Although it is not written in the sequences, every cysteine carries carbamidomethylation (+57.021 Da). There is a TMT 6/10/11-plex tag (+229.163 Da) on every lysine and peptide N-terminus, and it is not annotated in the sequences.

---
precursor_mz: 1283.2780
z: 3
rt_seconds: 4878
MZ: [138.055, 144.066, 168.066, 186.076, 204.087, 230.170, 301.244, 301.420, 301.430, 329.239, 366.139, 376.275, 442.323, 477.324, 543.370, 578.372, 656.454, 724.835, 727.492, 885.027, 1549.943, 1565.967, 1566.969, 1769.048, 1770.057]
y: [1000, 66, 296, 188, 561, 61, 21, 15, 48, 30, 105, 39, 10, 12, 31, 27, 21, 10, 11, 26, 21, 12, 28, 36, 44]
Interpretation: VLTLANFTTK, glycosylated (about 2280 Da of glycan, composition uncertain), taking the precursor as the M+2 isotope peak (90%)
Fragment ions: HexNAc fragment oxonium = 138.055 | HexNAc fragment oxonium = 144.066 | HexNAc-2H2O oxonium = 168.066 | HexNAc-H2O oxonium = 186.076 | HexNAc oxonium = 204.087 | tag ion = 230.170 | a1 = 301.244 | b1 = 329.239 | HexHexNAc oxonium = 366.139 | y1 = 376.275 | b2 = 442.323 | y2 = 477.324 | b3 = 543.370 | y3 = 578.372 | b4 = 656.454 | b5 = 727.492 | Y1^2 = 885.027 | Y0 = 1565.967 | Y1 = 1769.048 | Y1 M+1 = 1770.057

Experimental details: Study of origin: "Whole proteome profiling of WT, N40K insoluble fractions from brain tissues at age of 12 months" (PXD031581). organism=Mus musculus. Sample conditions: run type: fraction series; material: hippocampus; time: 12 months of age; extract: RIPA-insoluble fraction (8 M urea, 2% SDS); tmt mix: wild type and N40K transgenic; fraction: 32. Digestion protease: trypsin. How were the spectra acquired? On Q Exactive HF, using HCD.